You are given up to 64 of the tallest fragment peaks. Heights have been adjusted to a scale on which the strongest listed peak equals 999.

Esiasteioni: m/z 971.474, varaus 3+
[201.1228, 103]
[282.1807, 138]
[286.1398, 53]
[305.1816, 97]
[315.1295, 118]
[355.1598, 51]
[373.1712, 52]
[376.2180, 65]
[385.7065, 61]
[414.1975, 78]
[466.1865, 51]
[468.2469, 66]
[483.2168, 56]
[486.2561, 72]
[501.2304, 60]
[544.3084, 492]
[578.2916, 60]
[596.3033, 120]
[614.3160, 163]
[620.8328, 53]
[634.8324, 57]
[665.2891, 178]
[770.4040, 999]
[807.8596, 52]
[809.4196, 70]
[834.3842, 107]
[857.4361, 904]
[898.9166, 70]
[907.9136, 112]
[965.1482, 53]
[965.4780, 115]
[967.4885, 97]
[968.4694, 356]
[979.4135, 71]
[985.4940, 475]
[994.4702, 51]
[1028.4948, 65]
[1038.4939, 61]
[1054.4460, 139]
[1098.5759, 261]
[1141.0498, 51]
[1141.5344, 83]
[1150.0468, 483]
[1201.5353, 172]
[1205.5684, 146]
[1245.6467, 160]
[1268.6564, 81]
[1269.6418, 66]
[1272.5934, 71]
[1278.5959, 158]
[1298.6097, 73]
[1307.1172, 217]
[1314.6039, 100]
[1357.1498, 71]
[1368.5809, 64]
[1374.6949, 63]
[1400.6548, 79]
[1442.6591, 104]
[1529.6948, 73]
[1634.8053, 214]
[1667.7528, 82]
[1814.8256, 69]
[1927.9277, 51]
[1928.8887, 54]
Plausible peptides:
#1 LSVGEQPDVTHDPYEFLQSPEPAASAK (confidence 0.99)
Mods: none; Formula: C129H194N32O45; Calculated monoisotopic mass: 2911.3876 Da; Share of listed intensity explained: 78%; Bonds covered: 15 of 26; Measured neutral mass: 2911.400 Da; Order not shown by the fragments: L1-S2, G4-E5, P7-V9, T10-D12, P13-Y14, P20-E21, P22-A23, S25-K27
Assignments:
- 201.12: b2
- 282.18: b3-H2O
- 286.14: internal VGE
- 305.18: y3
- 315.13: internal GEQ
- 355.16: internal EQP
- 373.17: internal SVGE
- 376.22: y4
- 385.71: y8²⁺
- 414.20: internal VGEQ
- 468.25: b5-H2O
- 486.26: b5
- 544.31: y6
- 596.30: b6-H2O
- 614.32: b6
- 665.29: internal PDVTHD
- 770.40: y8
- 834.38: b15²⁺
- 857.44: y9
- 898.92: b16-H2O²⁺
- 907.91: b16²⁺
- 967.49: y10-H2O
- 968.47: y10-NH3
- 985.49: y10
- 994.47: y18²⁺
- 1028.49: b18²⁺
- 1098.58: y11
- 1141.05: y21-H2O²⁺
- 1141.53: y21-NH3²⁺
- 1150.05: y21²⁺
- 1205.57: y22-NH3²⁺
- 1245.65: y12
- 1278.60: b12
- 1307.12: y24²⁺
- 1374.69: y13
- 1634.81: y15
- 1667.75: b15
- 1814.83: b16

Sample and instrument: The sample comes from Homo sapiens. Sample conditions: strain: HEK293T; material: cells. enzyme=trypsin. Fragmentation by HCD.